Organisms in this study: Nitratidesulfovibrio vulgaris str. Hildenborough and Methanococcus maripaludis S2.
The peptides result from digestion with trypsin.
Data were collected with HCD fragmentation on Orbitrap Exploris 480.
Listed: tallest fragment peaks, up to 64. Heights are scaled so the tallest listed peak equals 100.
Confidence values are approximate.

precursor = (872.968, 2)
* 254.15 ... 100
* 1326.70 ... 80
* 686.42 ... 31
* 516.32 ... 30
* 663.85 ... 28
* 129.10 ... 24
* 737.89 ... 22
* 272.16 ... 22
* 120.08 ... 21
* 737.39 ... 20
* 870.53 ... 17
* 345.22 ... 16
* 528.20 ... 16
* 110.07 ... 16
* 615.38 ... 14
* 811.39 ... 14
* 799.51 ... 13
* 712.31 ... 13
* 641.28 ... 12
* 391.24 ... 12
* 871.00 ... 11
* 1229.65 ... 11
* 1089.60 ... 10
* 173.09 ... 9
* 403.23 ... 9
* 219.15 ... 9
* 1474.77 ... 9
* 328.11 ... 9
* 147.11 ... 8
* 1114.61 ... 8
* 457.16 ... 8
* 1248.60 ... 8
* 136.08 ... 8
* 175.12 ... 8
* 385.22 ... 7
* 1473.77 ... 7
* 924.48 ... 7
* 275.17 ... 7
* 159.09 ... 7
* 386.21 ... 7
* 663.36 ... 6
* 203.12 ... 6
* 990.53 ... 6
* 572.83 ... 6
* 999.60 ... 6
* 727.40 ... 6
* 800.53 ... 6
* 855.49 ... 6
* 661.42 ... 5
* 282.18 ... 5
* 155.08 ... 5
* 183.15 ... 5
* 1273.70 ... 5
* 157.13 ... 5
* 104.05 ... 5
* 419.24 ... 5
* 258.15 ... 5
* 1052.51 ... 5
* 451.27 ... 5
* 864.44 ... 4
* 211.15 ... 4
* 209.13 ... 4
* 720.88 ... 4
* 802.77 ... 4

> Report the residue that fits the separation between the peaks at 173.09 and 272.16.
Between the peaks lies a gap of 99.07, matching valine (V), for which the residue mass is 99.07.

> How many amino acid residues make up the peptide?
Its length is 16 residues.

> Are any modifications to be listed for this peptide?
Negative.

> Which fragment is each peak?
147.11	y1
275.17	y2
403.23	y3
516.32	y4
615.38	y5
686.42	y6
799.51	y7
999.60	y9
1114.61	y10
1229.65	y11
1326.70	y12
663.85	y12++
1473.77	y13
737.39	y13++
173.09	b2
272.16	b3
129.10	y1-H2O
258.15	y2-NH3
385.22	y3-H2O
386.21	y3-NH3
155.08	b2-H2O
254.15	b3-H2O
328.11	int(PDD)
457.16	int(PDDE)
528.20	int(PDDEA)
641.28	int(PDDEAI)
120.08	Imm-F
737.89	y13++ M+1
1474.77	y13 M+1

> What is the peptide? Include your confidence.
ATVFPDDEAIAVLQQK (0.99)